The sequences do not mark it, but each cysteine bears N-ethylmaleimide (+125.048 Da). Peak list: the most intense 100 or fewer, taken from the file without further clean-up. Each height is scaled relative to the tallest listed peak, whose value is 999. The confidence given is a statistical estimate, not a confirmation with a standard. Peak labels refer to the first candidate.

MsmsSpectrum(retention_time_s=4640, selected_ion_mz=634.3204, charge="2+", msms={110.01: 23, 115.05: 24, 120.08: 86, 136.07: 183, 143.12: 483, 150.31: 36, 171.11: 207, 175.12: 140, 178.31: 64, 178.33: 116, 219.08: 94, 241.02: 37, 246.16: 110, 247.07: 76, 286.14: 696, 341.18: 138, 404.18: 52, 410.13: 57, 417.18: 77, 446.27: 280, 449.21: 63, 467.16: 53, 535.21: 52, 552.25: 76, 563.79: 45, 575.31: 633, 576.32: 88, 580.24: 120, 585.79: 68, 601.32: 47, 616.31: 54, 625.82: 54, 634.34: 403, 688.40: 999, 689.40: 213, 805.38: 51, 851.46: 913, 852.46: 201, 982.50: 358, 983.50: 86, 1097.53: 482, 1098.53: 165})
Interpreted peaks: 175.12 y1 +R; 246.16 y2 +A; 446.27 y4 +SL; 575.31 y5 +E; 688.40 y6 +I; 851.46 y7 +Y; 982.50 y8 +M; 1097.53 y9 +D; 171.11 b2 +GL; 286.14 b3 +D; 417.18 b4 +M; 580.24 b5 +Y; 143.12 a2; 552.25 a5; 219.08 DM-CO internal; 247.07 DM internal; 136.07 imm Y; 576.32 y5 M+1; 689.40 y6 M+1; 852.46 y7 M+1; 983.50 y8 M+1; 1098.53 y9 M+1
Sequences that fit: {"GLDMYIESLAR": "secure"}
Modified residues: none
Formula: C55H90N14O18S
Error: -1.2 ppm
Cleavages seen: 8 of 10
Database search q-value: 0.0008
Measured neutral mass: 1266.626 Da
Residues the ladder does not order: G1-L2, S8-L9

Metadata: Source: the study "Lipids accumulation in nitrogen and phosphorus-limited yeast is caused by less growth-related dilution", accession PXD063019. The study covers Yarrowia lipolytica and Rhodotorula toruloides. The sample: strain: IFO0880; material: cells; method: label-free data-dependent acquisition, Orbitrap Fusion Lumos. Protease for the digest: trypsin. Ion dissociation was performed by HCD.